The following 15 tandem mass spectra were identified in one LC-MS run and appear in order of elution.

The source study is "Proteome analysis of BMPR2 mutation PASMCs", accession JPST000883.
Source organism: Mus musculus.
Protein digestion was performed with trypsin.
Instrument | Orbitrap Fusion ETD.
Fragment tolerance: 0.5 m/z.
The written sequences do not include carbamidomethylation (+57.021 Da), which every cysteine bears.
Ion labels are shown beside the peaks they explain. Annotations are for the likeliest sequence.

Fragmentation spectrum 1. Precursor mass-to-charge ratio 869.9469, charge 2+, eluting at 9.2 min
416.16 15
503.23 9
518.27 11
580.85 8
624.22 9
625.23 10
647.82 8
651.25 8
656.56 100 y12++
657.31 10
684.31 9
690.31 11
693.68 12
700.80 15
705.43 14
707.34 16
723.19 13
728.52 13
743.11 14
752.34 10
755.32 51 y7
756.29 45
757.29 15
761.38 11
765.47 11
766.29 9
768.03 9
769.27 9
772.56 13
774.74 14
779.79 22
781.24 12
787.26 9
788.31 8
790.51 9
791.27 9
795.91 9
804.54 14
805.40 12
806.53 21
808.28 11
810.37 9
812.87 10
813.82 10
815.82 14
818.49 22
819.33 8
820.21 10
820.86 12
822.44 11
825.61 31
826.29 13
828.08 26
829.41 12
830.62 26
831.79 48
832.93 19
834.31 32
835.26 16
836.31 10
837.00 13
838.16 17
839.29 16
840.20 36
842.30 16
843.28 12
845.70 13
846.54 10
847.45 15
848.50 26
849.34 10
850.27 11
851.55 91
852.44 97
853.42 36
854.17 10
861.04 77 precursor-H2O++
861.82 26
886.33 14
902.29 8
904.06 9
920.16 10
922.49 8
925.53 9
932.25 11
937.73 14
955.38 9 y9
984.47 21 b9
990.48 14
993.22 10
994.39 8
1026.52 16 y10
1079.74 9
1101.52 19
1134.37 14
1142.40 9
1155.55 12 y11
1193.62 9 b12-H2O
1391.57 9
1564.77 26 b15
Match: LAKDREAAEGLGSHER - 90%

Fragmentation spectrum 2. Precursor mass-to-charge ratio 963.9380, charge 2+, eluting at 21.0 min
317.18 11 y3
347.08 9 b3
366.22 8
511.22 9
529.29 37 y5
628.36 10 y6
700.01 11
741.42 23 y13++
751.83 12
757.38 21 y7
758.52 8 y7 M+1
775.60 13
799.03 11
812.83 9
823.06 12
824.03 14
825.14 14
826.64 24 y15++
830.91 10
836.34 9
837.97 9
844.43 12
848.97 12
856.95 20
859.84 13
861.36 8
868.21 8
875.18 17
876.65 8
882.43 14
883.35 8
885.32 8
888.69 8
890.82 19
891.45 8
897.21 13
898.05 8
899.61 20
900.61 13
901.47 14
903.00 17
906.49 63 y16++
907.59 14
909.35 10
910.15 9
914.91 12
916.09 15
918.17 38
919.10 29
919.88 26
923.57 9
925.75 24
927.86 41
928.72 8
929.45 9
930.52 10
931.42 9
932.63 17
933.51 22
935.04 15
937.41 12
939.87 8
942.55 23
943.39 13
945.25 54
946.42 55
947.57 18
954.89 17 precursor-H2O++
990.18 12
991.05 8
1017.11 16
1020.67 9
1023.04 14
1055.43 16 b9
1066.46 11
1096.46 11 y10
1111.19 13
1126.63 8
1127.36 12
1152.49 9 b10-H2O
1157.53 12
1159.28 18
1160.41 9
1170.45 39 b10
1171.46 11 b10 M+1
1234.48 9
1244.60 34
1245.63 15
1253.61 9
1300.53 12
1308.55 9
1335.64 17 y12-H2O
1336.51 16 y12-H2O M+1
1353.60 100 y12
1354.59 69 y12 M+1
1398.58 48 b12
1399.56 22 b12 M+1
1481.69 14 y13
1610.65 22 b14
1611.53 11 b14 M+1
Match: DCAVKPCHSDEVPDGIK - 99%

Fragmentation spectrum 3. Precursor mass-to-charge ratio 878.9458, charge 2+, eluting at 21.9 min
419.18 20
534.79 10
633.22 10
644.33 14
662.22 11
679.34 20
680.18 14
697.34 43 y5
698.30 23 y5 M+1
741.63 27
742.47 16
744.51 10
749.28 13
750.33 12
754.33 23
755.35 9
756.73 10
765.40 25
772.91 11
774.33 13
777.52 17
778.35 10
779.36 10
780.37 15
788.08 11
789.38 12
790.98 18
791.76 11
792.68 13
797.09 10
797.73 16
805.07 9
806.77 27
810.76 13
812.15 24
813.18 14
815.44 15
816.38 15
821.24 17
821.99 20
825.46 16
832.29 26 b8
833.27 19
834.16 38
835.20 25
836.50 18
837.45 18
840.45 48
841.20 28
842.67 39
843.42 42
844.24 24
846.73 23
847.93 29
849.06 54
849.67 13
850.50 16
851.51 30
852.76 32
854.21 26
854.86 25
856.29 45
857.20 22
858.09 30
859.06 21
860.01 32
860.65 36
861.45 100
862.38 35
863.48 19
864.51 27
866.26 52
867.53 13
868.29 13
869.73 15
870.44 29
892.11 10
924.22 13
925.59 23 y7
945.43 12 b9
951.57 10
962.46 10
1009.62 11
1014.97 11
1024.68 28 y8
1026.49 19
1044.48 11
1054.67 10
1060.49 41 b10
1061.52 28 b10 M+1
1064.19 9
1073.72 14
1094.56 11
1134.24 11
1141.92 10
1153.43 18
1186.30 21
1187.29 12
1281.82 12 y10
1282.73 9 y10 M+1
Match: DSSSVEKVLDQKEHR - 90%

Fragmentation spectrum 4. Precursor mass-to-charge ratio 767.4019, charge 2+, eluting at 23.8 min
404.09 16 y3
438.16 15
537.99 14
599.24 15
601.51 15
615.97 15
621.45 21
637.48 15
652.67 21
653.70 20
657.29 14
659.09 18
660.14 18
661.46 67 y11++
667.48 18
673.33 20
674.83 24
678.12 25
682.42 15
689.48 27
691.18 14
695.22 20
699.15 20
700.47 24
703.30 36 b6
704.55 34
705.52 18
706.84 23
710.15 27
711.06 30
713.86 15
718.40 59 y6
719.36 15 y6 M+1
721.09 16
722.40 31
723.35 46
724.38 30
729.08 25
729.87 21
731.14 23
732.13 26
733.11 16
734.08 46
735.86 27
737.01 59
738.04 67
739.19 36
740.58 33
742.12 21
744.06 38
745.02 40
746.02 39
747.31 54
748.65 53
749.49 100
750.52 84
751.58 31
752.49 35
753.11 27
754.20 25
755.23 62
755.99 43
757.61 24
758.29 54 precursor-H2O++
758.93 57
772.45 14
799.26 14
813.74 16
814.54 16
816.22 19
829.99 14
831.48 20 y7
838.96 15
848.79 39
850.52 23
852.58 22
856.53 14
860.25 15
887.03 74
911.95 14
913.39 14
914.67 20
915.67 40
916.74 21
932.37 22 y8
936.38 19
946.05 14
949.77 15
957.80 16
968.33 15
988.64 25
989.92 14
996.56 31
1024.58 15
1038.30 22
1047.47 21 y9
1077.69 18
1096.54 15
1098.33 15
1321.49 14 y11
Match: VLNCDTISQVKEK - 99%

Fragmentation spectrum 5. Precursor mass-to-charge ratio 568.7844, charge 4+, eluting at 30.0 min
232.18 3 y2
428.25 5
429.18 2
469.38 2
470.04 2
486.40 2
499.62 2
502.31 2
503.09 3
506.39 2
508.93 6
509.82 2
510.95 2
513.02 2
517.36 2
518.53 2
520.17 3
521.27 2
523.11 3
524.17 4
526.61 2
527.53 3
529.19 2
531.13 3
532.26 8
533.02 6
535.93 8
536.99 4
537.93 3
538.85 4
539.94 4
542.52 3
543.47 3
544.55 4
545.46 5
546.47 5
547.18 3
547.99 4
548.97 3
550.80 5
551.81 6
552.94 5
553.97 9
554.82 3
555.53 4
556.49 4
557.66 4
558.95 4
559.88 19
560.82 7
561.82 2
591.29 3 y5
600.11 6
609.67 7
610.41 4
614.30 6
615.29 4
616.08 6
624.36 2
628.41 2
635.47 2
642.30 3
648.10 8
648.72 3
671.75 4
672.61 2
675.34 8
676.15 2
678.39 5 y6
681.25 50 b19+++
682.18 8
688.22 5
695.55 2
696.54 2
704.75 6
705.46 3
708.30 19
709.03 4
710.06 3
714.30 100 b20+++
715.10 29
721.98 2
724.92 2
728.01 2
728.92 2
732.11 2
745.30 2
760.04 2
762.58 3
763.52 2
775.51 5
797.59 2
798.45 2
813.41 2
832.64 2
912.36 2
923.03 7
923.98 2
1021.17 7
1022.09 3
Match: IAKDRDNHCGLATAASYPVVN - 98%

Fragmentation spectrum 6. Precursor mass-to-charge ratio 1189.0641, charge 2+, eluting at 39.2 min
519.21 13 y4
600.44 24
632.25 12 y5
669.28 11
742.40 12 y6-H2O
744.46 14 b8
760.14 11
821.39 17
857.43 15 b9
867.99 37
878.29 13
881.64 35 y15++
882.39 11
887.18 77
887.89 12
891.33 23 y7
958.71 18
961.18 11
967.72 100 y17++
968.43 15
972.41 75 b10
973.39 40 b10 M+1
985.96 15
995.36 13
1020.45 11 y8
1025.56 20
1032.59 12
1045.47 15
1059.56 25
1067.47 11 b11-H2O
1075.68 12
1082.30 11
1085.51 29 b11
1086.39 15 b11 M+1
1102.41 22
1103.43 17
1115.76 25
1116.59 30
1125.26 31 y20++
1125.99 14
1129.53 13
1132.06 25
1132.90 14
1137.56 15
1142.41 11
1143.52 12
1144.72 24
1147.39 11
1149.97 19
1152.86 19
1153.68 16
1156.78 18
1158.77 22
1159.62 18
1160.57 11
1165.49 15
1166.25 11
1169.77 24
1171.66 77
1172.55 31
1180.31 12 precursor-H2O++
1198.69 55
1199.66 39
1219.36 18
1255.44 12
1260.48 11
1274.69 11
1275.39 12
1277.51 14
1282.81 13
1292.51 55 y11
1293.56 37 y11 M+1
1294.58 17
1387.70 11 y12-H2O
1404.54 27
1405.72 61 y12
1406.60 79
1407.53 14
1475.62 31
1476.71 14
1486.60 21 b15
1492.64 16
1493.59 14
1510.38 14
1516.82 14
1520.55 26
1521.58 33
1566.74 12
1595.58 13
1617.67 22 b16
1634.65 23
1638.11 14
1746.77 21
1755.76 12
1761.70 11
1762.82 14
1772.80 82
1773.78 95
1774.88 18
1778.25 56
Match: GAAEDGDKLDIGNTEMKLEENK - 99%

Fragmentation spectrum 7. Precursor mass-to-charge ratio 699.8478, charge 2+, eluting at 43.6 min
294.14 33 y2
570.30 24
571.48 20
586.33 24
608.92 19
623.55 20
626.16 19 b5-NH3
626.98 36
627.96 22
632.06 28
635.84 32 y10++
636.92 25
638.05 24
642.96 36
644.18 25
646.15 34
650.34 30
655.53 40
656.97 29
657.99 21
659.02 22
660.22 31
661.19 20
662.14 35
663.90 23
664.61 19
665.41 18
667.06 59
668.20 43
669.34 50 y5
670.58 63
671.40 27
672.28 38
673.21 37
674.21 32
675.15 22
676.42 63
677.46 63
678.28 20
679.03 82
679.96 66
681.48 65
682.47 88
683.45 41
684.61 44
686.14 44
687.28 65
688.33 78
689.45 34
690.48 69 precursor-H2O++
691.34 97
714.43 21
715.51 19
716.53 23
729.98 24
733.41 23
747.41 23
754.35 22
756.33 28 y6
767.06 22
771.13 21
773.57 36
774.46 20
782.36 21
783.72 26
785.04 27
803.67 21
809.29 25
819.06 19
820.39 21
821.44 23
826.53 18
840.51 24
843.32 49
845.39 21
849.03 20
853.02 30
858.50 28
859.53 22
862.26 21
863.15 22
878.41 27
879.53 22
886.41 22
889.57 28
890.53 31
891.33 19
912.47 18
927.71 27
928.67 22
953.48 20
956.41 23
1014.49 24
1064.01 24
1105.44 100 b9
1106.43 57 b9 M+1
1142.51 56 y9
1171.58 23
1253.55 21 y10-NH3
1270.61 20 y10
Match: KQEQESFLDFK - 90%

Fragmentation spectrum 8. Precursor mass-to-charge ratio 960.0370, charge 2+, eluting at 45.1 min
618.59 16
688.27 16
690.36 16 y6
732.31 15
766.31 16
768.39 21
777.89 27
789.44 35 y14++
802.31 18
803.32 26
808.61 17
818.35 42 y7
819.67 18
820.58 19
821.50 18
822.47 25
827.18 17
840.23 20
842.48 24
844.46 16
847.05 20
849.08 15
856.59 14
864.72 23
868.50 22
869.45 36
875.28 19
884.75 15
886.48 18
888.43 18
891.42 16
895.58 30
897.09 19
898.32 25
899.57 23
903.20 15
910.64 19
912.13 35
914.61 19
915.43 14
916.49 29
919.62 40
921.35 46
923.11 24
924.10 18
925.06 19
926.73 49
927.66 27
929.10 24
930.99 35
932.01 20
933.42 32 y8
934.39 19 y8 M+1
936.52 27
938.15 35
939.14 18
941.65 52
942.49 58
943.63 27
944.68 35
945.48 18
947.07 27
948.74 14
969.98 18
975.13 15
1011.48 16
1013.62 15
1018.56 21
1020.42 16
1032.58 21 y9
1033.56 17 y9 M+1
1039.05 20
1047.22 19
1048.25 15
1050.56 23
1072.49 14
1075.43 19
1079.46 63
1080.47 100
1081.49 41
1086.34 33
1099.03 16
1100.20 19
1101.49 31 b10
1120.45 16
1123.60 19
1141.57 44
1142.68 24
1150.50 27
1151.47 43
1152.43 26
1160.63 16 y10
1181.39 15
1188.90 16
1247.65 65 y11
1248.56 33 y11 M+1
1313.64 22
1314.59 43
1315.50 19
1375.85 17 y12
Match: IIDAMKSQVDKLTLTSR - 90%

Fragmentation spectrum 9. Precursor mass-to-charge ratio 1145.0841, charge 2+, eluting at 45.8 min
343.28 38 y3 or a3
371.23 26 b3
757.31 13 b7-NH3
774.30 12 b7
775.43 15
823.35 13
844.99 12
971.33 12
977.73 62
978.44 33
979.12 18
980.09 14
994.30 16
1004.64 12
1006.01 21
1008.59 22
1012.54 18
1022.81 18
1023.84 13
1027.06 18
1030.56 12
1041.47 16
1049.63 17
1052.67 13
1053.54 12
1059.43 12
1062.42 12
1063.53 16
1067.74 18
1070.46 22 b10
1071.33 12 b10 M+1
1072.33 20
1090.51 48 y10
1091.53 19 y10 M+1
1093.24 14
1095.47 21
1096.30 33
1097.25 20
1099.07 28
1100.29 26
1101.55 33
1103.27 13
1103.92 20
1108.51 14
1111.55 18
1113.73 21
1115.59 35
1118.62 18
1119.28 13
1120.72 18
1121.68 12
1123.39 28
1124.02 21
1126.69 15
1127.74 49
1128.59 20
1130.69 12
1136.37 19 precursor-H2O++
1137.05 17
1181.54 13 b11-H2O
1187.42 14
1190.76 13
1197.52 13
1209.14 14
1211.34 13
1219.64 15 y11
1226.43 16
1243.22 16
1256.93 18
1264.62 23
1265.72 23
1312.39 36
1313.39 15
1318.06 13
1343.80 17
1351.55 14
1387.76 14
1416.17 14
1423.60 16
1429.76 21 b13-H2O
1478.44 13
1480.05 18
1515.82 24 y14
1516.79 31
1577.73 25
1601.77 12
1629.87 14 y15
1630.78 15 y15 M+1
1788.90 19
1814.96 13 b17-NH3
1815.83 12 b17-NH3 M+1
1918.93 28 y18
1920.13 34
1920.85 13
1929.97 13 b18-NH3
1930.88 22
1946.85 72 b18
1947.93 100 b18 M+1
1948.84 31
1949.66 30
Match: RVDMASNPAKETFITGLDAPR - 90%

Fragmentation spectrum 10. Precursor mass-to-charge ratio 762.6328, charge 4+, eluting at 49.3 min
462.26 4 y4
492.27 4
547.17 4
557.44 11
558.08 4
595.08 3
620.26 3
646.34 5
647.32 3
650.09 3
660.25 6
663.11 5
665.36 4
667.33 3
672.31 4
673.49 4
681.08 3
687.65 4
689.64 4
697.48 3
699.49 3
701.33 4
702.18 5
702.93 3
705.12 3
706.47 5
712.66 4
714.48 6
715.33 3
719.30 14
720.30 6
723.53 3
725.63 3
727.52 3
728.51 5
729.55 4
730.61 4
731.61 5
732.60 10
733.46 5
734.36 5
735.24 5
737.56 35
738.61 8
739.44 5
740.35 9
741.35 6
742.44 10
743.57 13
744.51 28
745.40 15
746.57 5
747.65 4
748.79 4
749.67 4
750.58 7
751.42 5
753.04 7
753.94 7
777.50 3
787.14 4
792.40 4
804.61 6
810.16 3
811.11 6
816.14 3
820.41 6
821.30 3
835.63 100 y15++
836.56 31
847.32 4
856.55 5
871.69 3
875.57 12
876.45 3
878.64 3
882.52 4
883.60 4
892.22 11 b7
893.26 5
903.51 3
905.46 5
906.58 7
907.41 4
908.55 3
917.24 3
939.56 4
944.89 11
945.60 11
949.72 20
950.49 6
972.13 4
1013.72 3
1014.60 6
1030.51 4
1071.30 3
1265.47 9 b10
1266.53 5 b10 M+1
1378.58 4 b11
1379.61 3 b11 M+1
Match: [Acetyl]-MSCTWIAFLLLLGFVSCLGFNLDAEK - 90%

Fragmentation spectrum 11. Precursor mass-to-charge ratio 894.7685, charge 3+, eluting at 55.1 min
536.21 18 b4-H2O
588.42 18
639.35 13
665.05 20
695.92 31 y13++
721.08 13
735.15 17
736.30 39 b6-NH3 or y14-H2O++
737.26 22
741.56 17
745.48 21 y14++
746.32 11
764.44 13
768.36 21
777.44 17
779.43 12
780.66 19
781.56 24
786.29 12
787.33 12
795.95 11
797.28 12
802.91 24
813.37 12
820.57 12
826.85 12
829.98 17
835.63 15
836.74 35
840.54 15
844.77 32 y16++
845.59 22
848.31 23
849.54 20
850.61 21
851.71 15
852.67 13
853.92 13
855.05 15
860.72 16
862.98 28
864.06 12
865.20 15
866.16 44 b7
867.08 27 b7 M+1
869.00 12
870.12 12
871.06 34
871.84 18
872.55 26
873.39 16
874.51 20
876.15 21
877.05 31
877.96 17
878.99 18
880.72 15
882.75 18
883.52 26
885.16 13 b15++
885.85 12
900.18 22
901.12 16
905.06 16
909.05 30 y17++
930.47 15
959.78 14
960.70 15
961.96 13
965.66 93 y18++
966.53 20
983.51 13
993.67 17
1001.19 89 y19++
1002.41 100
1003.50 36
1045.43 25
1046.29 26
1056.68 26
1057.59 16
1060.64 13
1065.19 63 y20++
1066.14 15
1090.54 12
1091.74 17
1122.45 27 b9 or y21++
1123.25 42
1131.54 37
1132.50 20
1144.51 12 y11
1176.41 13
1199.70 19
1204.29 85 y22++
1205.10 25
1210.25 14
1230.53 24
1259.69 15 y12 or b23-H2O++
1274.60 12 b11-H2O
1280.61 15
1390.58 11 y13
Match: QFYDQALQQAVMDDDANNAKAVVK - 90%

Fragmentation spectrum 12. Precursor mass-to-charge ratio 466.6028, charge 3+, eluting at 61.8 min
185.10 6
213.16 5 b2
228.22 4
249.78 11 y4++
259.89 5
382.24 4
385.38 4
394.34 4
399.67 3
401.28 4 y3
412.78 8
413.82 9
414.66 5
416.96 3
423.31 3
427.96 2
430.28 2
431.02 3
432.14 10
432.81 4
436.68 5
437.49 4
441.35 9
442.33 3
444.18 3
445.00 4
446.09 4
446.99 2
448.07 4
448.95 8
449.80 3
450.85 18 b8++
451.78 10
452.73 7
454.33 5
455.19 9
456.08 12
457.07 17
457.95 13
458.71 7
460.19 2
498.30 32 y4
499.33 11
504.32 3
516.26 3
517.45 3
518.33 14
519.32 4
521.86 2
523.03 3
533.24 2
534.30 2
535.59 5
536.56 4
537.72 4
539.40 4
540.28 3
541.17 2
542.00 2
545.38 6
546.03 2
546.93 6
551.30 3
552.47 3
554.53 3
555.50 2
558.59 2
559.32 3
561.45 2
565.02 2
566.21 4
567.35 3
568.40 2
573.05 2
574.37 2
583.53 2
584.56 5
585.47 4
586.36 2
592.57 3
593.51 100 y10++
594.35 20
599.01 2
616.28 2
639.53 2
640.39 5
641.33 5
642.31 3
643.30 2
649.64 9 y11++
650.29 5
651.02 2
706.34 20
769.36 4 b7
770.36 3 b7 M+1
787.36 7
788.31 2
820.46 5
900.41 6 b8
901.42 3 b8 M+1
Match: VIDGRDLMPLLR - 98%

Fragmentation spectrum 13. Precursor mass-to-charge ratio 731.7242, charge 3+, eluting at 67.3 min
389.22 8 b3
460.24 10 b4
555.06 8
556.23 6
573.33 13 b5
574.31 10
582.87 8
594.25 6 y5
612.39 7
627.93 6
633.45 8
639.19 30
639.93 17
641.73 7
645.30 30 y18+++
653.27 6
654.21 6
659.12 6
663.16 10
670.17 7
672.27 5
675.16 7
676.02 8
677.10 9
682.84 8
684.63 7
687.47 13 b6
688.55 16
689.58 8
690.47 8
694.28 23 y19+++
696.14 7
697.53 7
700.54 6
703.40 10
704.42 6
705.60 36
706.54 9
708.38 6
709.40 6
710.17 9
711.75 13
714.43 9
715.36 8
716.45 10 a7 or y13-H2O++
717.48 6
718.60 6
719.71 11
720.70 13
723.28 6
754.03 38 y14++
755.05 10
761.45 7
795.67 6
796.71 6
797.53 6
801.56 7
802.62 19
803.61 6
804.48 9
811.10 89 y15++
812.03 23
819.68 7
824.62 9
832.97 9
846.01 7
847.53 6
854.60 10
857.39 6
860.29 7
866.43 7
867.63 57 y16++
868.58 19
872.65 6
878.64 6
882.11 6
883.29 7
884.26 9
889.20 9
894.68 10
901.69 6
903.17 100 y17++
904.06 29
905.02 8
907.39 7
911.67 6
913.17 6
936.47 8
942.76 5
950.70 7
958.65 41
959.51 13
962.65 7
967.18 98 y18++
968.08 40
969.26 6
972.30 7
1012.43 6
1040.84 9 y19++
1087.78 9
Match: IFQALNGATDEVVLKFENGK - 90%

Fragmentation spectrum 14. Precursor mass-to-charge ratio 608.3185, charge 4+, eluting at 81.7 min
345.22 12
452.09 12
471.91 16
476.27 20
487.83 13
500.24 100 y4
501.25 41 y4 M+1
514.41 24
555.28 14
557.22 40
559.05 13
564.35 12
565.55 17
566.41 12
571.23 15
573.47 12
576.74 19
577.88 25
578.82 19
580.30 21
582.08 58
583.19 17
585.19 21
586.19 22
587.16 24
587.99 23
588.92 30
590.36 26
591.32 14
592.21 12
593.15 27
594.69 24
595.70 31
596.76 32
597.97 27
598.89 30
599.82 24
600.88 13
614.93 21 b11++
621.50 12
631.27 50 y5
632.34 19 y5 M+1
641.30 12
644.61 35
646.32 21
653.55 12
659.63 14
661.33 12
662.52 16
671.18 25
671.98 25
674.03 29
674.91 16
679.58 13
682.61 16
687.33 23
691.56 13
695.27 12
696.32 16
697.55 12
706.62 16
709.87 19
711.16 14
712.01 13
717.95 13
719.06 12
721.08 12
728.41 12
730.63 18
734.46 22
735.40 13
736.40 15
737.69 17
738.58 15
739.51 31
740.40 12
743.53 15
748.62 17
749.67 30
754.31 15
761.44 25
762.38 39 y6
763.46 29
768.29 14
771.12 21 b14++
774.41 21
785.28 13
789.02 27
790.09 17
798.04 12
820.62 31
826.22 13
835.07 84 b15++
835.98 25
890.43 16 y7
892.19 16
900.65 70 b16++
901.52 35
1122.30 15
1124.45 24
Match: VSNTLESRLDLIAQQMMPEVR - 99%

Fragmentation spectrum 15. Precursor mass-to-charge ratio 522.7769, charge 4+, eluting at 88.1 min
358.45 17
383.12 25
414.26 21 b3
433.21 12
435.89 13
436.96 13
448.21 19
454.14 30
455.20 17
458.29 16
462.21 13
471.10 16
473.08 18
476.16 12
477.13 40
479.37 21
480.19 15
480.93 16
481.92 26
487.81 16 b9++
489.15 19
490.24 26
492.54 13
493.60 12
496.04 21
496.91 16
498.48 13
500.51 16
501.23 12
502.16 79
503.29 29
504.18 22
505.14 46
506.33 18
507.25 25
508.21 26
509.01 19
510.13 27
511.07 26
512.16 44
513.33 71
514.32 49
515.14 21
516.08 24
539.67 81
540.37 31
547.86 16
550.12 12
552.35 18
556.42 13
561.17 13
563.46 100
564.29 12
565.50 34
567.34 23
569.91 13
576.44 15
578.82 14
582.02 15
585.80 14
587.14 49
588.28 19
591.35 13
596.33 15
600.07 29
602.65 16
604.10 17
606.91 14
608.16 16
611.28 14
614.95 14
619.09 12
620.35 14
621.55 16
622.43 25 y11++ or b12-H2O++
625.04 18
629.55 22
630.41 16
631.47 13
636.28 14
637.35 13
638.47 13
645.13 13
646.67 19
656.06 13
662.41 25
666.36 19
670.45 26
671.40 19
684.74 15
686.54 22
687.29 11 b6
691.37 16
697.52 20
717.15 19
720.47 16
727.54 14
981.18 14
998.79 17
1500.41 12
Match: HLYEGSASESAEALRKLAR - 90%